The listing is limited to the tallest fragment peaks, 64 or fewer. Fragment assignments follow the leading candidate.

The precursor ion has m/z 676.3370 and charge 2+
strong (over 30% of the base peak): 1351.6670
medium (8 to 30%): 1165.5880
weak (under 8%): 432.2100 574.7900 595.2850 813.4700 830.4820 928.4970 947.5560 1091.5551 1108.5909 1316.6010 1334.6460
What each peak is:
y(6)+ 830.4820
y(8)+ +YD 1108.5909
y(6)-NH3+ 813.4700
y(7)-NH3+ 928.4970
y(8)-NH3+ 1091.5551
p+ 1351.6670
Peptide call: NEYDSLRLRW (60%)

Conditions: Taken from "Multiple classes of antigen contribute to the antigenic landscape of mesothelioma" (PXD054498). In terms of species, the sample is from Homo sapiens. Digestion protocol: none (no protease). The peptides were measured on Bruker Daltonics timsTOF series.